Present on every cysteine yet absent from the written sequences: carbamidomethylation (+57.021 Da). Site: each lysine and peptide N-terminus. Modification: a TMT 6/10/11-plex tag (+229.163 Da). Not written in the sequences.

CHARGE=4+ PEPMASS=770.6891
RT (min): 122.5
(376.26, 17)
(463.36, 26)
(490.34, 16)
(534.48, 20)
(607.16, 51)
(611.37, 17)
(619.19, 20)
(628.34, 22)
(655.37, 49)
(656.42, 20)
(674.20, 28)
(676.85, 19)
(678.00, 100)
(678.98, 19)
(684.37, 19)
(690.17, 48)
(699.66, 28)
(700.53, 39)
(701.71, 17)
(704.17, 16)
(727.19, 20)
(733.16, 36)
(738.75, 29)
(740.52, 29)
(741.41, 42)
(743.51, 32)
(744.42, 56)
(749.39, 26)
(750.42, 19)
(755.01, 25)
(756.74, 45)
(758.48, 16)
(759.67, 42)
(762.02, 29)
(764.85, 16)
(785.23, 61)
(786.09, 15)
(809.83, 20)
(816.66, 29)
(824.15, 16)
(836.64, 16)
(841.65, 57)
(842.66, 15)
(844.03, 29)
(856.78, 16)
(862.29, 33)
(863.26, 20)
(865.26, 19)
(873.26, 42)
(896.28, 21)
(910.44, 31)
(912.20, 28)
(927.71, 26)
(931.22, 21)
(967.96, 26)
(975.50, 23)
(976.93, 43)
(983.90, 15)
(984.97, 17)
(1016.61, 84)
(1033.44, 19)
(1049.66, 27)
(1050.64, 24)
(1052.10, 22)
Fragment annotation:
- 678.00: y(19)+++
- 785.23: y(15)++ or b(14)++
- 841.65: y(16)++
- 607.16: y(17)+++
- 655.37: b(5)
- 756.74: y(14)++ or b(13)++
- 976.93: b(19)++
- 873.26: b(26)+++
- 910.44: y(17)++
- 740.52: y(5)-H2O or a(6)
- 1049.66: b(9)
- 463.36: y(2)
- 534.48: y(3)
- 656.42: b(5) M+1
- 1033.44: b(20)++
- 376.26: y(1)
- 758.48: y(5)
Match: APVSALPLAPN(deam)HLGGGAVVLGAESHASK
Probability correct: 0.50
Runners-up: nothing close
Neutral mass: 3078.727 Da

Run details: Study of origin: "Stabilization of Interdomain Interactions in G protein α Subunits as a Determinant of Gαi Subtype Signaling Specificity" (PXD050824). Source organism: Homo sapiens. Digestion enzyme: trypsin. Peptides were fragmented with CID and the spectra were recorded on Orbitrap Fusion. Fragment masses are of low resolution, good to about 0.5 m/z.